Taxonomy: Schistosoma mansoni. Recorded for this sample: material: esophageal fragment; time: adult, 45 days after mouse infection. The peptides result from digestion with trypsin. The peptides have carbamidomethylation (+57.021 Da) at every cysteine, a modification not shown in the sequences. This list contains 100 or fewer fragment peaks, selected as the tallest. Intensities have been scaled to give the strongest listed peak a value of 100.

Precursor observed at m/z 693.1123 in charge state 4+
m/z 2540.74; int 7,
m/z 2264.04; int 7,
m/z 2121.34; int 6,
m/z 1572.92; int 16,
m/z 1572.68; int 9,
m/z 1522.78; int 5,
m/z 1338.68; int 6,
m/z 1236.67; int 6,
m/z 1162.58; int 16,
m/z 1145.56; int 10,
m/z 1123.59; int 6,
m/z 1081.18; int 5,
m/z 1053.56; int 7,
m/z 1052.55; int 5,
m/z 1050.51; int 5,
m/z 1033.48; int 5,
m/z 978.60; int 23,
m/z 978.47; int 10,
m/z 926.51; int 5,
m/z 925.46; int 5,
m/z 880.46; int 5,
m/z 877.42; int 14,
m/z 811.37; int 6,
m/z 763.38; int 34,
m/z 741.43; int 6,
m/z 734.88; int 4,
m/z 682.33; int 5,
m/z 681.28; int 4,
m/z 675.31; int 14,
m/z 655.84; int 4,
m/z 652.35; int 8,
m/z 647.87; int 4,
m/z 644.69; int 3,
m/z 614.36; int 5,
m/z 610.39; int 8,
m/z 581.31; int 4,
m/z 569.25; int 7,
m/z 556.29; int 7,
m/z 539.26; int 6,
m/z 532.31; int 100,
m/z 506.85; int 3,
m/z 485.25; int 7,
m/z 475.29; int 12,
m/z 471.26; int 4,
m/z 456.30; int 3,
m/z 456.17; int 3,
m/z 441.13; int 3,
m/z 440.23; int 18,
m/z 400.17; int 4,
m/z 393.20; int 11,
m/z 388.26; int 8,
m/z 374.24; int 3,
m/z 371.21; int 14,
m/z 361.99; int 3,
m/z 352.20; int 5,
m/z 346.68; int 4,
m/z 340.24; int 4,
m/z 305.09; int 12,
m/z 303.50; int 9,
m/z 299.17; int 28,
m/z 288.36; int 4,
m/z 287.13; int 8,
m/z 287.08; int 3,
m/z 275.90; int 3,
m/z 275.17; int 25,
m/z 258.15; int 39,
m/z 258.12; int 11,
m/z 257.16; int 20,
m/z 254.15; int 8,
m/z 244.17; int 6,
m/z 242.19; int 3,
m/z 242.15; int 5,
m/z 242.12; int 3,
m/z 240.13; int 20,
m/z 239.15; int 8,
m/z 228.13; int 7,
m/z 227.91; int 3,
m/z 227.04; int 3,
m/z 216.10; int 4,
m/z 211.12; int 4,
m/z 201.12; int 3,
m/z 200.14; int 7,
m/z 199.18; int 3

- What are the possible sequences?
  #1 ANIWALKELGCTHILATNACGSLQK (confidence 0.99)

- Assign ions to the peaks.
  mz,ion
200.14,int NI-CO
201.12,int SL
216.10,int TN
228.13,int NI
242.15,int LQ
242.19,int LK
257.16,y2-H2O
258.12,int WA
258.15,y2-NH3
275.17,y2
287.08,int CGS-H2O
287.13,int ATN
299.17,b3
305.09,int CGS
346.68,y6++
352.20,int THI
371.21,int IWA
388.26,y3
456.17,int GCTH
475.29,y4
485.25,b4
532.31,y5
539.26,b5-NH3
556.29,b5
652.35,b6-NH3
675.31,y6-NH3
763.38,y7
877.42,y8
926.51,b8
978.47,y9
1145.56,y11-NH3
1162.58,y11

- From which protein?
  S-methyl-5'-thioadenosine phosphorylase (G4VP86), residues 70 to 94 (shared; other genes: 1).

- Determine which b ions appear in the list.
  b3, b4, b5 and b8.

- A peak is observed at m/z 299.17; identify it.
  Ion: b3. m/z: 299.17. Corresponds to the first 3 residues (ANI), charge 1+.

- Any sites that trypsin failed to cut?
  Missed sites: 1, after K7.